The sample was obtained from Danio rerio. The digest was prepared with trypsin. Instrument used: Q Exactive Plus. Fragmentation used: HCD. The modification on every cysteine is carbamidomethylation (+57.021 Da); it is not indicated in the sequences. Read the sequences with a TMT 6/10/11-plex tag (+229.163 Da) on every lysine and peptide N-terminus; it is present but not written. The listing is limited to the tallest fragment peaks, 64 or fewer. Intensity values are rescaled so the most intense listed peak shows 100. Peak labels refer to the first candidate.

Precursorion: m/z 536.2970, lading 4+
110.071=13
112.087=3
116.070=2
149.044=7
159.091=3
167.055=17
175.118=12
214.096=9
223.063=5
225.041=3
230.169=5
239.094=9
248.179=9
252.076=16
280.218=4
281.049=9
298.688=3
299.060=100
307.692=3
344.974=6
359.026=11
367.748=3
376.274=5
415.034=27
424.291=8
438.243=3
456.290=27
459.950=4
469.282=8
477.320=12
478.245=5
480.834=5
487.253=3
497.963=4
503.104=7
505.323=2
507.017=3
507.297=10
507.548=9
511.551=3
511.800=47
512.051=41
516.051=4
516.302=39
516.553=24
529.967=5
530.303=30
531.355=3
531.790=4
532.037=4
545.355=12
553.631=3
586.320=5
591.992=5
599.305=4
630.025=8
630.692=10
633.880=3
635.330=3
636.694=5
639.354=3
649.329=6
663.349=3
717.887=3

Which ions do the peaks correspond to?
175.12: y1, 456.29: y4, 367.75: b2^2, 424.29: b3^2, 480.83: b4^2, 545.36: b5^2, 469.28: b7^3, 507.30: b8^3, 639.35: y6-H3PO4, 478.25: y8-H3PO4^2, 599.31: y10-H3PO4^2, 511.80: precursor-H3PO4^4, 531.79: precursor-H2O^4, 532.04: precursor-NH3^4, 112.09: immonium R-NH3, 230.17: intact tag, 512.05: precursor-H3PO4^4 iso1

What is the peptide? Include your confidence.
KFLLECRNS(ph)PIAR
Assignment confidence: near certain, 99%
Close rivals: none found